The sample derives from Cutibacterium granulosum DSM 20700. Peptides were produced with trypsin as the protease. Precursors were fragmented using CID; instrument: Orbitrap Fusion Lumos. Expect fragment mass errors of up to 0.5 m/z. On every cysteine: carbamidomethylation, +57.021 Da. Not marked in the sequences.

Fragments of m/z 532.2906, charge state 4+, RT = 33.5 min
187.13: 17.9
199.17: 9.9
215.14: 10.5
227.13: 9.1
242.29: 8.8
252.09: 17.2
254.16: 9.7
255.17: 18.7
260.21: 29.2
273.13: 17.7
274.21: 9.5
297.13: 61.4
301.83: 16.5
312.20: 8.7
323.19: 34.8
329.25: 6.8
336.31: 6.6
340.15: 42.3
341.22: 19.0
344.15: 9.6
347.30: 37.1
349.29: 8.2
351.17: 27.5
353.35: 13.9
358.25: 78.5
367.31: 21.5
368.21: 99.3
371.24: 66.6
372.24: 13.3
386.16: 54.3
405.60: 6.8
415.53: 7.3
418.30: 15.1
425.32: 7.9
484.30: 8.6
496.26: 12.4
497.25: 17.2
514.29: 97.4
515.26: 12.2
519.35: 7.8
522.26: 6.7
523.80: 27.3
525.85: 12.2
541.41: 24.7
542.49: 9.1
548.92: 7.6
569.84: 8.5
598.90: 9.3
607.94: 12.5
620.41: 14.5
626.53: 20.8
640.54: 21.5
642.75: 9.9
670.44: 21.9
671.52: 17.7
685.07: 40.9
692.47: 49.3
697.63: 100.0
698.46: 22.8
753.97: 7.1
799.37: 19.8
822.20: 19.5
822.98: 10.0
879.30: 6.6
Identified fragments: 371.24 y3; 484.30 y4; 541.41 y5; 670.44 y6; 799.37 y7; 640.54 y11++; 697.63 y12++; 753.97 y13++; 519.35 b5; 260.21 b5++; 620.41 b6; 367.31 b7++; 607.94 b11++; 405.60 b11+++; 822.20 b15++; 347.30 b3-H2O; 372.24 y3 isotope; 542.49 y5 isotope
Suggested sequence: HKVPGTINTEHLEEGLPVR
Estimated confidence: almost certain
Modifications: none
Molecular formula: C93H152N28O29
Monoisotopic mass: 2125.1280 Da
Precursor mass error: +2.5 ppm
Intensity explained: 30%
Observed mass: 2125.133 Da
Order not shown by the fragments: H1-G5, T9-H11, P17-R19